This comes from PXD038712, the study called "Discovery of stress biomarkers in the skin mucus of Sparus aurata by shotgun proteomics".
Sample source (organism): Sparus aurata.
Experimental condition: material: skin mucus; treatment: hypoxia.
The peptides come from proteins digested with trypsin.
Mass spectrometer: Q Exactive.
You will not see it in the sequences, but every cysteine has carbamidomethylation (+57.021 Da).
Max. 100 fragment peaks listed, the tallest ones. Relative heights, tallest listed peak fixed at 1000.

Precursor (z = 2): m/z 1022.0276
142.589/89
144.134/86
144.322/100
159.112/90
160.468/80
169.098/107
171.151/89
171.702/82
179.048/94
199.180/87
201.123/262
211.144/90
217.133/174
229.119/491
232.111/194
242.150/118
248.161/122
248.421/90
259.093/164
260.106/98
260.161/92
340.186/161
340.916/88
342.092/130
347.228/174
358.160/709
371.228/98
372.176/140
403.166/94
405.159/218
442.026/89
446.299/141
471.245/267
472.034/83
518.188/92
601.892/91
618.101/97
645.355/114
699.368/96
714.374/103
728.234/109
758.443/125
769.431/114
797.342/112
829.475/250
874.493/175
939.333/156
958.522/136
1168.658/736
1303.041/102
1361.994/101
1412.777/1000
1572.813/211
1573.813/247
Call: VEELCPFPLEALQQELK
ID confidence: high, 99%
Chemical formula: C92H147N21O29S
Calculated monoisotopic mass: 2042.0394 Da
Intensity explained: 60%
Backbone bonds with an ion: 9 of 16
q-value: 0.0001
Source protein: 2-oxoadipate dehydrogenase complex component E1 (DHTKD1, A0A671UZF0)
Residues: 843-859
Species: Sparus aurata
Precursor neutral mass: 2042.041 Da
Fragment annotation:
ion	m/z
a2	201.123
int(PL)	211.144
b2	229.119
int(LQ)	242.150
int(EE)	259.093
int(PLE)	340.186
b3	358.160
y3-H2O	371.228
int(EEL)	372.176
int(ELC)	403.166
int(CPF)	405.159
b4	471.245
y5	645.355
y6	758.443
y7	829.475
y8	958.522
y10	1168.658
y12	1412.777
y13	1572.813
y13 isotope	1573.813